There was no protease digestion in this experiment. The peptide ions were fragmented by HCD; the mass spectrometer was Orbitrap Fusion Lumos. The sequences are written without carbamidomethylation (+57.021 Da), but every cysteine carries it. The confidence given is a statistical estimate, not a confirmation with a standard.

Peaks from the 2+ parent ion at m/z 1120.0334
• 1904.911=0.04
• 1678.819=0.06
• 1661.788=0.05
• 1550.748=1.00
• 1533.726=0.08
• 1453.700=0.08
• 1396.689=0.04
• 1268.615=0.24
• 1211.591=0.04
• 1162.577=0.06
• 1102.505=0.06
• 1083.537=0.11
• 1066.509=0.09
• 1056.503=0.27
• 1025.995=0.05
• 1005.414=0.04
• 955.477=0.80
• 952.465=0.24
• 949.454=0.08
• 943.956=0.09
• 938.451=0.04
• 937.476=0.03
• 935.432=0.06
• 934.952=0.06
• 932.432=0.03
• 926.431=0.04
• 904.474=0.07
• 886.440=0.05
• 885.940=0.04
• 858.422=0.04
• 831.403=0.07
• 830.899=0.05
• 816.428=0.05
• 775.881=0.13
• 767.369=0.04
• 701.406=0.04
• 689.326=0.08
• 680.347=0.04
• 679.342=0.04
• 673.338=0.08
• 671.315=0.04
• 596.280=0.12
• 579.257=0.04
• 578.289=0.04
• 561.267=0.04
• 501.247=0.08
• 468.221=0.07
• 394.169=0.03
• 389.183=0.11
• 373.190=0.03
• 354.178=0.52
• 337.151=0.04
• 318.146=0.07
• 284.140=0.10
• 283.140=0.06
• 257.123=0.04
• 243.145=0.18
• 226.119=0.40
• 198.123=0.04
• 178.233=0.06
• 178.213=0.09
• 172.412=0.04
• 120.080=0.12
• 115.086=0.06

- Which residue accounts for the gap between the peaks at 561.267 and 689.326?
  The separation is 128.059, consistent with glutamine (Q) at residue mass 128.059.

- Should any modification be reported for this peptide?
  No, none to report.

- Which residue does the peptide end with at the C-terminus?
  Serine, i.e. S.

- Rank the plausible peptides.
  STFPQQPGQGQQPGQRQPWS
Estimated confidence: 0.99
Also possible: nothing close

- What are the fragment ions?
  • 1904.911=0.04 ?
• 1678.819=0.06 y15
• 1661.788=0.05 y15-NH3
• 1550.748=1.00 y14
• 1533.726=0.08 y14-NH3
• 1453.700=0.08 y13
• 1396.689=0.04 ?
• 1268.615=0.24 y11
• 1211.591=0.04 y10
• 1162.577=0.06 ?
• 1102.505=0.06 ?
• 1083.537=0.11 y9
• 1066.509=0.09 y9-NH3
• 1056.503=0.27 ?
• 1025.995=0.05 y18++
• 1005.414=0.04 ?
• 955.477=0.80 y8
• 952.465=0.24 y17++
• 949.454=0.08 ?
• 943.956=0.09 y17-NH3++
• 938.451=0.04 y8-NH3
• 937.476=0.03 ?
• 935.432=0.06 ?
• 934.952=0.06 ?
• 932.432=0.03 ?
• 926.431=0.04 ?
• 904.474=0.07 ?
• 886.440=0.05 ?
• 885.940=0.04 ?
• 858.422=0.04 y7
• 831.403=0.07 y15-NH3++
• 830.899=0.05 y15-H2O++
• 816.428=0.05 ?
• 775.881=0.13 y14++
• 767.369=0.04 y14-NH3++
• 701.406=0.04 ?
• 689.326=0.08 b6
• 680.347=0.04 ?
• 679.342=0.04 ?
• 673.338=0.08 y5
• 671.315=0.04 b6-H2O
• 596.280=0.12 int PGQGQQ
• 579.257=0.04 ?
• 578.289=0.04 ?
• 561.267=0.04 b5
• 501.247=0.08 int FPQQ
• 468.221=0.07 int PGQGQ
• 394.169=0.03 ?
• 389.183=0.11 y3
• 373.190=0.03 int FPQ
• 354.178=0.52 int PQQ
• 337.151=0.04 ?
• 318.146=0.07 b3-H2O
• 284.140=0.10 int PW
• 283.140=0.06 int QPG
• 257.123=0.04 int QQ
• 243.145=0.18 ?
• 226.119=0.40 int PQ
• 198.123=0.04 int PQ-CO
• 178.233=0.06 ?
• 178.213=0.09 ?
• 172.412=0.04 ?
• 120.080=0.12 immonium F
• 115.086=0.06 ?

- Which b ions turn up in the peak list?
  b5 and b6.

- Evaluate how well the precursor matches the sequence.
  The deviation from the calculated m/z of 1120.0356 is -2.0 ppm.

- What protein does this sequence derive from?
  D hordein (A0A8I6WKF6, Hordeum vulgare), residues 171 to 190; number of other genes with the same peptide: 2.

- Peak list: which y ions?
  y3, y5, y7, y8, y9, y10, y11, y13, y14, y15, y17 and y18.